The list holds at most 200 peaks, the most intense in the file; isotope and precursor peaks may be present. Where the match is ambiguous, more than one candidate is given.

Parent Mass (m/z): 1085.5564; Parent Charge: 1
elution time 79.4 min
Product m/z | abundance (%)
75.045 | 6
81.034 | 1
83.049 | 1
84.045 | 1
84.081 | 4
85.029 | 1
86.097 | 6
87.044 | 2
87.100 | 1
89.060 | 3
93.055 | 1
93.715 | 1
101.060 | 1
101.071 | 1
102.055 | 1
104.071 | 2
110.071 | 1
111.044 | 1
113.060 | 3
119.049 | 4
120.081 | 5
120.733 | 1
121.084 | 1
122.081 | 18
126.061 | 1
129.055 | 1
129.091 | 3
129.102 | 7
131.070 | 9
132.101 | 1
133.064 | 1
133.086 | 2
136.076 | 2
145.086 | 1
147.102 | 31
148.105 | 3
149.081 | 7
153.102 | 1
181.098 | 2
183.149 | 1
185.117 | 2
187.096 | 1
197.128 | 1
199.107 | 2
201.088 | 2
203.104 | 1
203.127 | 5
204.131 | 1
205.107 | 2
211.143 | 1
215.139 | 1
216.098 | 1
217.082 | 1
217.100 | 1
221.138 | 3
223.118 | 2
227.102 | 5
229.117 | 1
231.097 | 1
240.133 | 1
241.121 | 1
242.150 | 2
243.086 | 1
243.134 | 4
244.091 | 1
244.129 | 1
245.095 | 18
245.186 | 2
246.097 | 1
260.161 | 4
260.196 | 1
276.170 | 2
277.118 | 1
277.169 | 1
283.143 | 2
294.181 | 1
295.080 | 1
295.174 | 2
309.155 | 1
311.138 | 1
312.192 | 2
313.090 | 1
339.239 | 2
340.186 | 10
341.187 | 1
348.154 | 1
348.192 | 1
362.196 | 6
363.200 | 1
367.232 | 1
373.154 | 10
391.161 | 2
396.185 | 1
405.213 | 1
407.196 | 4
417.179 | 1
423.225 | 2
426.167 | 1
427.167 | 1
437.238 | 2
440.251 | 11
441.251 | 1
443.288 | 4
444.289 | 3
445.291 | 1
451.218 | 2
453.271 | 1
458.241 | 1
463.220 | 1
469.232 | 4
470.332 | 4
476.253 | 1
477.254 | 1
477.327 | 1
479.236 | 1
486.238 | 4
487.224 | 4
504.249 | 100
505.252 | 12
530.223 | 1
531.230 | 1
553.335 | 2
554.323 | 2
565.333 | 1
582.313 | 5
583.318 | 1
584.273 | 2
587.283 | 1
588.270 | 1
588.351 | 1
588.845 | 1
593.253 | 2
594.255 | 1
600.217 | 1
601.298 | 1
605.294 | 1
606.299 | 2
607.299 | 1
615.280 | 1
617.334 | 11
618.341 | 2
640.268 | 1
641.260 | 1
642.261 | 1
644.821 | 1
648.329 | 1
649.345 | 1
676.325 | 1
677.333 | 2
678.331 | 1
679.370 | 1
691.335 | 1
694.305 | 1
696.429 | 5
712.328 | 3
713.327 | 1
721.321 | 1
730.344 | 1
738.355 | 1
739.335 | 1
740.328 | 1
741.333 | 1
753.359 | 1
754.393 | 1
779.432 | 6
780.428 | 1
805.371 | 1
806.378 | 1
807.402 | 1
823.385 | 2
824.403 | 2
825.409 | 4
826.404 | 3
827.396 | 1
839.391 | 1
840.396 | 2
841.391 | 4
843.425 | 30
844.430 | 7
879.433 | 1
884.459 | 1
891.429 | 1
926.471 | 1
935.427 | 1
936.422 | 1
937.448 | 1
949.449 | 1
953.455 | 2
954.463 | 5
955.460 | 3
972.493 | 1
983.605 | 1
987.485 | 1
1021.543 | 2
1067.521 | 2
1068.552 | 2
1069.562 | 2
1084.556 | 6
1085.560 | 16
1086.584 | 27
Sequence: IEPELPM[+15.9949]QL
Estimated confidence: confident, 99%
Error: +1.5 ppm
Explained intensity: 50%
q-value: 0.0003
Organism: Homo sapiens
Measured neutral mass: 1084.549 Da
Ion assignments: 504.249 -> y4+, 843.425 -> y7+, 245.095 -> int(PM[+15.9949]), 1085.560 -> precursor+, 505.252 -> y4+ isotope, 440.251 -> y4-CH4SO+, 617.334 -> y5+, 373.154 -> int(PM[+15.9949]Q), 340.186 -> b3+, 844.430 -> y7+ isotope, 779.432 -> y7-CH4SO+, 86.097 -> immonium L/I, 227.102 -> int(EP), 582.313 -> b5+, 954.463 -> b8+, 260.161 -> y2+, 487.224 -> y4-NH3+, 243.134 -> b2+, 407.196 -> y3+, 486.238 -> y4-H2O+, 469.232 -> b4+, 825.409 -> y7-H2O+, 955.460 -> b8+ isotope, 553.335 -> y5-CH4SO+, 312.192 -> a3+, 584.273 -> int(PELPM[+15.9949]), 554.323 -> a5+, 437.238 -> int(PELP), 451.218 -> b4-H2O+, 199.107 -> int(EP-CO), 242.150 -> y2-H2O+, 618.341 -> y5+ isotope, 679.370 -> b6+, 101.071 -> immonium Q, 926.471 -> a8+, 132.101 -> y1+, 215.139 -> a2+, 583.318 -> b5+ isotope, 441.251 -> y4-CH4SO+ isotope, 102.055 -> immonium E, 341.187 -> b3+ isotope, 183.149 -> int(LP-CO), 84.045 -> immonium E-H2O, 211.143 -> int(LP), 87.100 -> immonium L/I isotope, 246.097 -> int(PM[+15.9949]) isotope, 217.100 -> int(PM[+15.9949]-CO)

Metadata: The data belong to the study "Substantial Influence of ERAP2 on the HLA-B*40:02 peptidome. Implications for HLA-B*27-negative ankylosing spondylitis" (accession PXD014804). Organism: Homo sapiens. Sample conditions: strain: HMy2.C1R transfected with HLA-B*40:02; material: B lymphoblastoid cells; extract: HLA class I-bound peptides (W6/32 immunoaffinity, acid elution). Enzyme: none (no digestion step). The fragmentation method was HCD, and the measurements were made on Q Exactive.